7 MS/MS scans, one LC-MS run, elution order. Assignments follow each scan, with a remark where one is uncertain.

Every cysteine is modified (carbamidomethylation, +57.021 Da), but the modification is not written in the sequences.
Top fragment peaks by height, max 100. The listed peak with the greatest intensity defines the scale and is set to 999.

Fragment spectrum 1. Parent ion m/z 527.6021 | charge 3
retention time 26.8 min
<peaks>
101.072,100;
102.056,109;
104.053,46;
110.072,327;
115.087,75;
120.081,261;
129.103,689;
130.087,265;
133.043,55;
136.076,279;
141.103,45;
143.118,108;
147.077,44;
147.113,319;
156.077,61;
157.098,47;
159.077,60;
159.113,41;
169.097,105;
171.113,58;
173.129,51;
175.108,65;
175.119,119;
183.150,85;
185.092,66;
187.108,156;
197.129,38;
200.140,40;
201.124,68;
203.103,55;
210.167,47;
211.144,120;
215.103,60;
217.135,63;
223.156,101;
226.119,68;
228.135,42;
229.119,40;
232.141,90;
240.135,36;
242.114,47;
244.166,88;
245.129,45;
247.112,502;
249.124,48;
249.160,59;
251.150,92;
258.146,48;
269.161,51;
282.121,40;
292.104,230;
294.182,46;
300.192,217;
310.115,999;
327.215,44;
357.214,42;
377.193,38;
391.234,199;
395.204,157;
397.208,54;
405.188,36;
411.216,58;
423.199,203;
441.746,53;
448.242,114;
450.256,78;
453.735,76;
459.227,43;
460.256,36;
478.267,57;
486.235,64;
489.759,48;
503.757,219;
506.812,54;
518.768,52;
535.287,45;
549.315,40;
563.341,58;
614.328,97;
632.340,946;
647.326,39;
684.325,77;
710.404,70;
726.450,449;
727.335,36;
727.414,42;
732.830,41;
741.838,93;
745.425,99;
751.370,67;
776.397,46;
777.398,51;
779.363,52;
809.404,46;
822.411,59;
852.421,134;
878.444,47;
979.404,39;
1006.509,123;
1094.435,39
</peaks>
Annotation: y2+ +PM = 247.112, y13++ = 684.325, b4+ = 450.256, b5+ +I = 563.341, b7++ +EE = 411.216, b8+ +G = 878.444, b9+ +Q = 1006.509, b9++ = 503.757, Imm-Q = 101.072, Imm-E = 102.056, Imm-M = 104.053, Imm-H = 110.072
First choice: RGHVIEEGQVAGTPM (0.80)

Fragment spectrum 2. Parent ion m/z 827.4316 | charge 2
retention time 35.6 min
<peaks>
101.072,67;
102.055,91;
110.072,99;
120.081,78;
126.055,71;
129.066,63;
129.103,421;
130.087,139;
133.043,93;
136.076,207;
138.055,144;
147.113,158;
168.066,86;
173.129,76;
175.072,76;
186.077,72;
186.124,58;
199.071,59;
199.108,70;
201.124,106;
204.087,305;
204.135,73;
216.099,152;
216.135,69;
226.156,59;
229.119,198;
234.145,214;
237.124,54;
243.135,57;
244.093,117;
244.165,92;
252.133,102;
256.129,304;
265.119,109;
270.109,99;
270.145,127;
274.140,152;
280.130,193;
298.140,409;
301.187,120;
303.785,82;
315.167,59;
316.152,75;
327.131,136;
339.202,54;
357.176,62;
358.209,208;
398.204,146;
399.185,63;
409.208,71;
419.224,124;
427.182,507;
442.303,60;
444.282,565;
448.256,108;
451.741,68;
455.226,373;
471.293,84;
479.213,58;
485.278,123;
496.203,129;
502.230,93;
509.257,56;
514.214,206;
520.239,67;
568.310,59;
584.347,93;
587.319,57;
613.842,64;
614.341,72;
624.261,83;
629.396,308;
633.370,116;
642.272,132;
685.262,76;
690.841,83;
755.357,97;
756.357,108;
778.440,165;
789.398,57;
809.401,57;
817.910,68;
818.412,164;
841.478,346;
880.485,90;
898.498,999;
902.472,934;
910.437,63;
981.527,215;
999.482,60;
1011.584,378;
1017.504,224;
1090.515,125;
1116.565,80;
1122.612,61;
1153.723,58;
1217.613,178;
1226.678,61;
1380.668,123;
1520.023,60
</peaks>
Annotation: y1+ +K = 147.113, b2+ +LE = 243.135, b3+ +N = 357.176, b4+ +K = 485.278, b5+ +V = 584.347, b7+ +KE = 841.478, b9+ +LG = 1011.584, y1-H2O+ = 129.103, y1-NH3+ = 130.087, b10-H2O+ = 1122.612, prec-NH3++ = 818.412, Imm-E = 102.055, Imm-H = 110.072
First choice: LENKVKELGENHDK picked at isotope +1 (0.35); else LENKVKELGEN(deam)HDK (0.10); else LSRQFSSTTQRQSK (0.05)

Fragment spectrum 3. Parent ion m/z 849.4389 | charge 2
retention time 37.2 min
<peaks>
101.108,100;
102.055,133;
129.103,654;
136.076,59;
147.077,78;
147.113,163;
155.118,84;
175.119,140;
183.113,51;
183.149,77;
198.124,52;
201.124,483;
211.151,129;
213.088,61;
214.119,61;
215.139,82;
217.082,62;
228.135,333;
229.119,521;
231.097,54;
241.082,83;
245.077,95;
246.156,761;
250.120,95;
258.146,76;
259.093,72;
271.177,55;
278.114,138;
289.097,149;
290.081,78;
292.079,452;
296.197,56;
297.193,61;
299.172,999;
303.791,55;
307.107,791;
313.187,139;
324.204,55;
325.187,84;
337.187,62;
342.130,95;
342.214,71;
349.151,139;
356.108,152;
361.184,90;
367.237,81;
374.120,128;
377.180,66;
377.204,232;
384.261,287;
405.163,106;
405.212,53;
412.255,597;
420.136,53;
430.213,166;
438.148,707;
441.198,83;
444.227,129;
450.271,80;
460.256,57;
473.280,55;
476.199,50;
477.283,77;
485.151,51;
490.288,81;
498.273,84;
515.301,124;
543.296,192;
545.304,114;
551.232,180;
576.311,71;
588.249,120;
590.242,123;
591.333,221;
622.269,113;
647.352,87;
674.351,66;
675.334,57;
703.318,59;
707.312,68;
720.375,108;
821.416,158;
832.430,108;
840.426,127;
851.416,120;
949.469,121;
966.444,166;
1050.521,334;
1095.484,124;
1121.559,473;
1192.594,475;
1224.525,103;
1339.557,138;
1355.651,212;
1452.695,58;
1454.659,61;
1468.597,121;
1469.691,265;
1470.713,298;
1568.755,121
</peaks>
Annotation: y1+ +R = 175.119, y2+ +A = 246.156, y3+ +D = 361.184, y5+ +AI = 545.304, y6+ +E = 674.351, y7+ +F = 821.416, y8+ +Q = 949.469, y9+ +T = 1050.521, y10+ +A = 1121.559, y11+ +A = 1192.594, y12+ +Y = 1355.651, y13+ +N = 1469.691, y14+ +V = 1568.755, b3+ +KVN = 342.214, b5+ +YA = 576.311, b6+ +A = 647.352, b3-H2O+ = 324.204, b3-NH3+ = 325.187, b8-NH3++ = 430.213, a1+ = 101.108, prec-NH3++ = 840.426, int(NYA) = 349.151, int(VNY) = 377.180, Imm-E = 102.055, Imm-Y = 136.076
First choice: KVNYAATQFEAIDAR picked at isotope +1 (0.99)
Matched intensity: 27%
Order taken from the database: A11-I12

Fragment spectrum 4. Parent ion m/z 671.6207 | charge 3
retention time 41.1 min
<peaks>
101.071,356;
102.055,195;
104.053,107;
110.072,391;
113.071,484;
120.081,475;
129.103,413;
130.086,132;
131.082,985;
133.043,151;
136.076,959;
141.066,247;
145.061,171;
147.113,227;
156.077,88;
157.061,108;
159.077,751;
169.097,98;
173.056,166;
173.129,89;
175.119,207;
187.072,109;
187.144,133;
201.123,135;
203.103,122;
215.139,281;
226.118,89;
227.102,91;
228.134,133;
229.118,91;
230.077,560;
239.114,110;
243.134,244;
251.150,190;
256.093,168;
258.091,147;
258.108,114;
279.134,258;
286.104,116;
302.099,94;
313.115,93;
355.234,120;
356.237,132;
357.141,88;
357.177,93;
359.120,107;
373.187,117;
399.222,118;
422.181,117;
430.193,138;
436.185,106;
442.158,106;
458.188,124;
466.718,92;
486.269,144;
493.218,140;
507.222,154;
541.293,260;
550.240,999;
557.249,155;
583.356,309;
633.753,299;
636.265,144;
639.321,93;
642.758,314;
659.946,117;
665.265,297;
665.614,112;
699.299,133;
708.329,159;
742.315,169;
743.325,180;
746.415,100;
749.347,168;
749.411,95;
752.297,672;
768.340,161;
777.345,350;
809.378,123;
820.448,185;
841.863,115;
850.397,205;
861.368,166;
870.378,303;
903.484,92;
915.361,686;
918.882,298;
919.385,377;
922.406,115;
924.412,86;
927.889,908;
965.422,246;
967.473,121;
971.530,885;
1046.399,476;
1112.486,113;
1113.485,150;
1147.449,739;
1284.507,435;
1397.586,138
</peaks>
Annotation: y1+ +R = 175.119, y3+ +CS = 422.181, y4+ +A = 493.218, y5+ +G = 550.240, y6+ +D = 665.265, y7+ +S = 752.297, y8+ +Y = 915.361, y8++ = 458.188, y9+ +M = 1046.399, y10+ +T = 1147.449, y11+ +H = 1284.507, y11++ = 642.758, y12+ +L = 1397.586, y12++ = 699.299, y14++ +GV = 777.345, y15++ +E = 841.863, y16++ +G = 870.378, y17++ +N(deam) = 927.889, b2+ +GT = 159.077, y11-H2O++ = 633.753, y14-H2O++ = 768.340, y16-H2O++ = 861.368, y17-H2O++ = 918.882, b2-H2O+ = 141.066, b3-H2O+ = 256.093, b4-H2O+ = 313.115, b5-H2O+ = 442.158, a2+ = 131.082, prec-H2O+++ = 665.614, int(N(deam)G-CO) = 145.061, int(N(deam)G) = 173.056, int(GE) = 187.072, int(HT) = 239.114, int(LH) = 251.150, int(N(deam)GE) = 302.099, int(N(deam)GEG) = 359.120, int(EGVL) = 399.222, Imm-E = 102.055, Imm-M = 104.053, Imm-H = 110.072, Imm-C(cam) = 133.043, Imm-Y = 136.076, y17-H2O++ iso1 = 919.385
First choice: GTN(deam)GEGVLHTMYSDGACSR (0.90)
Matched intensity: 57%
Order taken from the database: G1-T2, G6-V7, C17-S18

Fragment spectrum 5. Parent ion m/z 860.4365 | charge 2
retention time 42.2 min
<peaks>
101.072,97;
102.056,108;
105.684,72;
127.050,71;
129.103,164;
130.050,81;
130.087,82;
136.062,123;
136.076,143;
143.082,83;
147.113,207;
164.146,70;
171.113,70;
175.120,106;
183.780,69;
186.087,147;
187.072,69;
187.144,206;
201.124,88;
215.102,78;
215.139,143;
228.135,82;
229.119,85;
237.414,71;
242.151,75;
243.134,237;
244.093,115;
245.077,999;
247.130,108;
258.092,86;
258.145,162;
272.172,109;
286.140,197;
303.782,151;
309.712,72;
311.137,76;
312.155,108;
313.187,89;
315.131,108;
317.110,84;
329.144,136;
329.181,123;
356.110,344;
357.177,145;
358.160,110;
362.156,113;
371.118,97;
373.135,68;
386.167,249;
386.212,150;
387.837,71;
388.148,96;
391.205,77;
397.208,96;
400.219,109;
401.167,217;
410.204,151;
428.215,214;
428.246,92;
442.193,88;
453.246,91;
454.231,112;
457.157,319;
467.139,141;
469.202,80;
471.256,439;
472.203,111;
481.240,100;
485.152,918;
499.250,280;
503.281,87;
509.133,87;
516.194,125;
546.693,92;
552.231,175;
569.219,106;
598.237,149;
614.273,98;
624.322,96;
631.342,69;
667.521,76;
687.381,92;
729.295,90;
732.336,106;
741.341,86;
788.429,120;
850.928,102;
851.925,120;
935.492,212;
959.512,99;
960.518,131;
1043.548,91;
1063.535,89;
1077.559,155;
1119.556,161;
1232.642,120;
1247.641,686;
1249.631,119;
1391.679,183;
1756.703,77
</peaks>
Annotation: y1+ +R = 175.120, y2+ +P = 272.172, y3+ +N = 386.212, y6+ +TSI = 687.381, y7+ +T = 788.429, y8+ +F = 935.492, y9+ +Q = 1063.535, y11+ +PS = 1247.641, y11++ = 624.322, y13+ +GS = 1391.679, b2+ +TL = 215.139, b3+ +N = 329.181, b3-NH3+ = 312.155, a2+ = 187.144, prec-NH3++ = 851.925, Imm-Q = 101.072
First choice: TLNGSPSQFTTSINPR (0.99)
Matched intensity: 18%
Order taken from the database: T1-L2, G4-S5, P6-S7, T11-I13

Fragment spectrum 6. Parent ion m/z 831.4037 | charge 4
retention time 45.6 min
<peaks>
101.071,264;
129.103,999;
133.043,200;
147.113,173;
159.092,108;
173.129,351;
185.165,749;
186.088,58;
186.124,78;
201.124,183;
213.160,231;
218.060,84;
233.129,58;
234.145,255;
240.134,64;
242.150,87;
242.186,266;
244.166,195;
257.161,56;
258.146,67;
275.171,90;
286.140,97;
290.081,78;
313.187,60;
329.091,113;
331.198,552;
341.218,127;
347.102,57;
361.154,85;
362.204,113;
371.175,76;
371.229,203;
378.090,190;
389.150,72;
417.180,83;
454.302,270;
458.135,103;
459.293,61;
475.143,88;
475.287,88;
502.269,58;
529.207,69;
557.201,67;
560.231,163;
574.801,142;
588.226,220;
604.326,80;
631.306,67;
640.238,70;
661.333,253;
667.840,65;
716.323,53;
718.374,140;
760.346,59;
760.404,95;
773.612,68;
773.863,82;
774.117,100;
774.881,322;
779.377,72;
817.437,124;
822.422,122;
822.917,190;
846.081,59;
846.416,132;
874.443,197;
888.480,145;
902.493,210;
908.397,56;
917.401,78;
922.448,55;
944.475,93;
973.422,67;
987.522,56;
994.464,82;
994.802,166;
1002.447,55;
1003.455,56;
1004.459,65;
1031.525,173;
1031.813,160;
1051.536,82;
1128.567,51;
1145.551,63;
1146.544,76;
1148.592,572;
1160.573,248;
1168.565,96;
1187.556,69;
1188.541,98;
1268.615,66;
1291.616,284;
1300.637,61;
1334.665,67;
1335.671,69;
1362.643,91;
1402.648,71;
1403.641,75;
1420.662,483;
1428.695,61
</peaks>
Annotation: y1+ +K = 147.113, y2+ +Q = 275.171, y4+ +AI = 459.293, y8+ = 817.437, y9+ +A = 888.480, y10+ +Y = 1051.536, y11+ +P = 1148.592, y11++ = 574.801, y12+ +W = 1334.665, y12++ = 667.840, y14++ +GK = 760.404, y22++ = 1168.565, y22+++ = 779.377, y24++ +TV = 1268.615, y24+++ = 846.081, b2+ +VI = 213.160, b3+ +Q = 341.218, b19++ = 994.464, y1-H2O+ = 129.103, y2-H2O+ = 257.161, y2-NH3+ = 258.146, y3-NH3+ = 371.229, a2+ = 185.165, int(AIQ) = 313.187, int(GCE-H2O) = 329.091, int(GCE) = 347.102, int(CEV) = 389.150, Imm-Q = 101.071, Imm-C(cam) = 133.043, Imm-W = 159.092, y24+++ iso1 = 846.416, y12+ iso1 = 1335.671
First choice: VIQGCEVTVGQDKDDGTGKWPYAGTAEAIQK picked at isotope +1 (0.75); else VIQ(deam)GCEVTVGQDKDDGTGKWPYAGTAEAIQK (0.05); else VIQGCEVTVGQ(deam)DKDDGTGKWPYAGTAEAIQK (0.05)

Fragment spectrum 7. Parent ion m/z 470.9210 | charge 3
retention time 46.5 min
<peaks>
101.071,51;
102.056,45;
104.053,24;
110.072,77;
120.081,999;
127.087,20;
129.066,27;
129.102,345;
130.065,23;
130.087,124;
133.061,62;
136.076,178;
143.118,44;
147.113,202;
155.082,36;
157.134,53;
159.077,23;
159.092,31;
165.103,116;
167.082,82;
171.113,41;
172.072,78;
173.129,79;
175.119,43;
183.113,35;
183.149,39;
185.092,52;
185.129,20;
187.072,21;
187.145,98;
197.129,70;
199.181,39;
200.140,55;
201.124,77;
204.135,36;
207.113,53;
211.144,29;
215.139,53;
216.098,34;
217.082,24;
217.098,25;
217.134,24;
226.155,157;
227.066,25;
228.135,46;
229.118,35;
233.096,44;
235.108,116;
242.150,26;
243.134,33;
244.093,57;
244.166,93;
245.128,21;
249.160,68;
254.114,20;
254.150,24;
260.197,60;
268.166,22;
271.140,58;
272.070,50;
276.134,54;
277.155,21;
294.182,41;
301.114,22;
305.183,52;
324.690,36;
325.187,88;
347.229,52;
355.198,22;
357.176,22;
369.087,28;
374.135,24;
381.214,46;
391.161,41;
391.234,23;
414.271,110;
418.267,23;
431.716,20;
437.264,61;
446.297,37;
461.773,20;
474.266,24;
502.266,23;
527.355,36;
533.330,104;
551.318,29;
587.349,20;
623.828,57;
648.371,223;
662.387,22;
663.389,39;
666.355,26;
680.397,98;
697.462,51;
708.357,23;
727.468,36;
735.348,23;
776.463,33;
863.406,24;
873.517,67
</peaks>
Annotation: y1+ +K = 147.113, y2+ +F = 294.182, y3+ +S = 381.214, y5+ +GI = 551.318, y6+ +P = 648.371, y6++ = 324.690, y7+ +K = 776.463, y8+ +P = 873.517, y8++ = 437.264, b2+ +FQ = 276.134, b3+ +D = 391.161, y1-H2O+ = 129.102, y1-NH3+ = 130.087, y2-NH3+ = 277.155, b3-NH3+ = 374.135, int(PGI) = 268.166, int(PGIS) = 355.198, int(PGISF) = 502.266, Imm-Q = 101.071, Imm-F = 120.081
First choice: FQDFPKPGISFK (0.99)
Matched intensity: 39%
Order taken from the database: F1-Q2, G8-I9

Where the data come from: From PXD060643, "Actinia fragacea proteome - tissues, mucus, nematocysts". Organism(s): Actinia fragacea. Proteome survey of the sea anemone Actinia fragacea, comparing the venomous nematocyst extract with four tissues (acrorhagi, tentacles, mesenteric filaments, column) and mucus secretion. Nematocysts were isolated from pooled tentacles of specimen batches, and tissues and mucus were dissected from three specimens, to catalogue toxins, antimicrobial peptides and other bioactive proteins. Protease used: trypsin. How were the spectra acquired? On Q Exactive HF, using HCD.